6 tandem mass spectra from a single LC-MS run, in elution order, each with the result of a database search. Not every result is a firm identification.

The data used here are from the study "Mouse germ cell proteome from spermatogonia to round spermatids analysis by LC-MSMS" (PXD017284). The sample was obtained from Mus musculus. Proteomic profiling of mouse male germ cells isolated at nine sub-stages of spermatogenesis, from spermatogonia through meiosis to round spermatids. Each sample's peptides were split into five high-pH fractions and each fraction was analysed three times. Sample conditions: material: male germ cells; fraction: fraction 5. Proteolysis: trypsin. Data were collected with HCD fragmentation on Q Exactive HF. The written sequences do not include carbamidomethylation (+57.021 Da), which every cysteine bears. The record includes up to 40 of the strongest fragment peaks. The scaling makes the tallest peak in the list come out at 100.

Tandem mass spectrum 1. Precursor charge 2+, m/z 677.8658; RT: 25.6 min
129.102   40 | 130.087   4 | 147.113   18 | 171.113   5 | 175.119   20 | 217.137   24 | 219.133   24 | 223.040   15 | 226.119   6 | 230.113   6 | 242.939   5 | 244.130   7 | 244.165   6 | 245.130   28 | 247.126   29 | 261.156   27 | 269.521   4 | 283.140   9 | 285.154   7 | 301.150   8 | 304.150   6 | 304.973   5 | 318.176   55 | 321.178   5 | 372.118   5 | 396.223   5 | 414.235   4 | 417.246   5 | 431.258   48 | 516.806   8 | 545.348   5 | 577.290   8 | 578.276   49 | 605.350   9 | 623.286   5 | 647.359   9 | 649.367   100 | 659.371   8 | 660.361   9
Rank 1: not identified

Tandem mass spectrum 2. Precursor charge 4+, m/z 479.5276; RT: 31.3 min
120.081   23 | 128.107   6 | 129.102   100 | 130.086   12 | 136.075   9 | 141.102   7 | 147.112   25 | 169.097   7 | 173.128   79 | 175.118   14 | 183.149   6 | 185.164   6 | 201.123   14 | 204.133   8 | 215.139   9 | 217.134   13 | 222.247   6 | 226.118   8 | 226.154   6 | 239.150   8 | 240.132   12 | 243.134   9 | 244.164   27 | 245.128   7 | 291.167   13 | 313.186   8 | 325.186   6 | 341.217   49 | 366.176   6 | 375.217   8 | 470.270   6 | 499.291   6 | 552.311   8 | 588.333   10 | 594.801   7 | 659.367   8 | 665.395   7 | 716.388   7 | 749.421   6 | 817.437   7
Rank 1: SLLEQKPSKPAAPQVPPK
Certainty: very likely
Chemical formula: C87H147N23O25; Cleavages seen: 5 of 17
Assignments: 147.11 is y1 | 244.16 is y2 | 341.22 is y3 | 665.40 is y6 | 201.12 is b2 | 129.10 is y1-H2O | 130.09 is y1-NH3 | 226.15 is y2-H2O | 173.13 is a2 | 240.13 is PAA internal | 313.19 is KPS internal | 325.19 is PQV internal | 552.31 is PSKPAA internal

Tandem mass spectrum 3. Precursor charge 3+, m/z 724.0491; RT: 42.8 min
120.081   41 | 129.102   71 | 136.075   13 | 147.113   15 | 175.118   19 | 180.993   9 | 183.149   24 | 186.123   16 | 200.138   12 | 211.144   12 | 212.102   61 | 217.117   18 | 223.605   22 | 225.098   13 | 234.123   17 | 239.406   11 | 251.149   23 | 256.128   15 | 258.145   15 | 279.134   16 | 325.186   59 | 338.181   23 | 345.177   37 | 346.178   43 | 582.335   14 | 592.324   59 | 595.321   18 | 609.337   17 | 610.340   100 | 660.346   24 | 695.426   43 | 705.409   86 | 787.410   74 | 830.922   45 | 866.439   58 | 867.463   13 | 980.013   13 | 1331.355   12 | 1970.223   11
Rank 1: unknown

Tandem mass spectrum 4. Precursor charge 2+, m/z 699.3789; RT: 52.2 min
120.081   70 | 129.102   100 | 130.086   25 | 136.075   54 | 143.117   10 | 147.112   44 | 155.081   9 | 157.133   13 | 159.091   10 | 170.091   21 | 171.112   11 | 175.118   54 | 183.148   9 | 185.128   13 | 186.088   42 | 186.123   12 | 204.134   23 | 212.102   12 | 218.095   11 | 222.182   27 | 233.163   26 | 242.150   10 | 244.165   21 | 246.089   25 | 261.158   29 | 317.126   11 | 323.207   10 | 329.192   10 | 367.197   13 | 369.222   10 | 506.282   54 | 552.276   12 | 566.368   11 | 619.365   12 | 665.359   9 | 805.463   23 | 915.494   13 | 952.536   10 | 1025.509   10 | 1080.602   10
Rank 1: GQSPLHILGQYGK
Certainty: very likely
Chemical formula: C63H100N18O18; Cleavages seen: 7 of 12
Assignments: 147.11 is y1 | 204.13 is y2 | 367.20 is y3 | 552.28 is y5 | 665.36 is y6 | 915.49 is y8 | 186.09 is b2 | 129.10 is y1-H2O | 130.09 is y1-NH3 | 186.12 is y2-H2O | 506.28 is y9-NH3^2 | 136.08 is immonium Y

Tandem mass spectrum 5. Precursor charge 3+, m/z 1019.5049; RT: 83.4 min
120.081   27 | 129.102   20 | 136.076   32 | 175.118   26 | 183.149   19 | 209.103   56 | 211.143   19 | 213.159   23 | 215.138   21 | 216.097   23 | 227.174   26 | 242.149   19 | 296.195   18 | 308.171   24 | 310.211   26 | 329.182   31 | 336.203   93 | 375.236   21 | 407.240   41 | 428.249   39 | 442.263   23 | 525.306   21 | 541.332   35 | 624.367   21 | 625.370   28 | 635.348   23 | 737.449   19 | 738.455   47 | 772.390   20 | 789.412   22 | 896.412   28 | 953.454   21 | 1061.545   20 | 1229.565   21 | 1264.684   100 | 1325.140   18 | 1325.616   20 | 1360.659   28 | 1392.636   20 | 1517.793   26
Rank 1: no confident match

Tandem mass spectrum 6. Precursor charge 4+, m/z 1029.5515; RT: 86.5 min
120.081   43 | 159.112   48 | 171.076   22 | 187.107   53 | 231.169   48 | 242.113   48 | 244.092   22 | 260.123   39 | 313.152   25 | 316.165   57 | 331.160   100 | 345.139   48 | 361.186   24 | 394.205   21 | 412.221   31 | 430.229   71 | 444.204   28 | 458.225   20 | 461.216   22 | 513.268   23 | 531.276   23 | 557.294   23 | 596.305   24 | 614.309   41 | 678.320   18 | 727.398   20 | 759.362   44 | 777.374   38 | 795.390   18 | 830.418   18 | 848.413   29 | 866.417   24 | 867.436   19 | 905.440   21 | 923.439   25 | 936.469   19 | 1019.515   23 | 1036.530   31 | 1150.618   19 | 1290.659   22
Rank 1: unassigned